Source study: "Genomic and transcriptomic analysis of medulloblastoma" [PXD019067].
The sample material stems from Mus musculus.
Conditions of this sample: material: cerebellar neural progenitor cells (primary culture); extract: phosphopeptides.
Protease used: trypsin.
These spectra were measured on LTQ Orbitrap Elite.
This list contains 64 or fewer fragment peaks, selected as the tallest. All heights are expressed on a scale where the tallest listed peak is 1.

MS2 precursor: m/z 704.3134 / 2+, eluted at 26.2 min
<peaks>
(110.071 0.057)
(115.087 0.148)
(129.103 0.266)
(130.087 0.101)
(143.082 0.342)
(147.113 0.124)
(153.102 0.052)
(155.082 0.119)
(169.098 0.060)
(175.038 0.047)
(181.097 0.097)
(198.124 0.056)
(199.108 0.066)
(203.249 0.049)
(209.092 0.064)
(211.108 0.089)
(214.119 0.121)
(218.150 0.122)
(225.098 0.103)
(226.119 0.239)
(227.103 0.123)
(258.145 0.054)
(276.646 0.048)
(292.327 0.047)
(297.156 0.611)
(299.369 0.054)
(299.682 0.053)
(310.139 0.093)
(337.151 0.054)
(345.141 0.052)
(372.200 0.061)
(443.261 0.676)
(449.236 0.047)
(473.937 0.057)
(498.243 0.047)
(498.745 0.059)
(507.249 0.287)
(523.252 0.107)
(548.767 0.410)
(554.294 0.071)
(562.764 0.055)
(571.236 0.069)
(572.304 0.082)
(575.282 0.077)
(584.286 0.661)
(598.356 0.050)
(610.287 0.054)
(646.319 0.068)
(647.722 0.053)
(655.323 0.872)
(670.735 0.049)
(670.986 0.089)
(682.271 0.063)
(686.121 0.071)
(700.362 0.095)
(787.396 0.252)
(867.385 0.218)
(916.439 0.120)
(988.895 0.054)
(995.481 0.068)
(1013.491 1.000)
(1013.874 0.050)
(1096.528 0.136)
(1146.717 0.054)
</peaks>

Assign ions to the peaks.
115.09	a2
129.10	y1-H2O
130.09	y1-NH3
143.08	b2
147.11	y1
198.12	internal PQ-CO
199.11	internal PE-CO
209.09	internal PE-H2O
214.12	b3
218.15	y2
226.12	internal PQ
227.10	internal PE
297.16	b4-H3PO4
345.14	internal ESQ
443.26	y4
498.24	y9-H2O++
507.25	y9++
523.25	b6-H3PO4
548.77	y10-H3PO4++
554.29	y5-H2O
571.24	internal PESQE
572.30	y5
584.29	y11-H3PO4++
610.29	b7-H3PO4
655.32	parent-H3PO4++
700.36	y6
787.40	y7
867.39	b9-H3PO4
916.44	y8
995.48	y9-H2O
1013.49	y9
1096.53	y10-H3PO4

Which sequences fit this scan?
AAAT[Phospho]PESQEPQAK (confidence 0.99)

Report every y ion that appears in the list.
y1, y2, y4, y5, y6, y7, y8 and y9.

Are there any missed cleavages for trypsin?
No missed sites.